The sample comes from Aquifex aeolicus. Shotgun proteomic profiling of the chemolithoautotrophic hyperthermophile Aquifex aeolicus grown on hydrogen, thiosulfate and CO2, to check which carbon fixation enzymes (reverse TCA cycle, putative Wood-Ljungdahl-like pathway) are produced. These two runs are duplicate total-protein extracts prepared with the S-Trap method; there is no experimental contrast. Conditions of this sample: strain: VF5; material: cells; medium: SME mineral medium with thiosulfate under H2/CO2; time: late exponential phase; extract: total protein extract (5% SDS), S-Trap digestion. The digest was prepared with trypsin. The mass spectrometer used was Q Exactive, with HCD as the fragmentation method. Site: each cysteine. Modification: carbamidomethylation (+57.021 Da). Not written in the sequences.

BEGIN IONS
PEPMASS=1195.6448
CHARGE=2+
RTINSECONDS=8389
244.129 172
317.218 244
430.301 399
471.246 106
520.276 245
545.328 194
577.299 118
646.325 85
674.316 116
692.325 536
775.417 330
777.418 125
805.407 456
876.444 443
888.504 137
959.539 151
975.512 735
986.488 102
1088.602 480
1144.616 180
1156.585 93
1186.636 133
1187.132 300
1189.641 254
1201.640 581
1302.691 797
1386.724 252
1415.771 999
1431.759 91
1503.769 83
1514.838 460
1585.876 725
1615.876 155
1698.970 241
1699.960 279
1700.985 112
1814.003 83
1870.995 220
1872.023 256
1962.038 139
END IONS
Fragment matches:
m/z 317.218: y3 +GIK
m/z 430.301: y4 +L
m/z 545.328: y5 +D
m/z 775.417: y7 +TE
m/z 888.504: y8 +I
m/z 959.539: y9 +A
m/z 1144.616: y11 +GQ
m/z 1201.640: y12 +G
m/z 1302.691: y13 +T
m/z 1415.771: y14 +L
m/z 1514.838: y15 +V
m/z 1585.876: y16 +A
m/z 1698.970: y17 +I
m/z 1814.003: y18 +D
m/z 1870.995: y19 +G
m/z 244.129: b2 +KD
m/z 520.276: b4 +YL
m/z 577.299: b5 +G
m/z 692.325: b6 +D
m/z 805.407: b7 +I
m/z 876.444: b8 +A
m/z 975.512: b9 +V
m/z 1088.602: b10 +L
m/z 1189.641: b11 +T
m/z 1431.759: b14 +GGQ
m/z 1615.876: b16 +AI
m/z 674.316: b6-H2O
m/z 777.418: a7
m/z 1186.636: p-H2O^2
m/z 1187.132: p-NH3^2
m/z 1699.960: y17+i
Hits:
* KDYLGDIAVLTGGQAITEDLGIK 99%
Elemental formula: C106H176N26O36
Error: +0.4 ppm
Share of listed intensity explained: 89%
Protein match: Chaperonin GroEL (groEL, O67943)
Location: 286-308
Neutral mass: 2389.275 Da
Order not fixed by the main ion series: K1-D2, Y3-L4, G13-Q14, T17-E18, G21-K23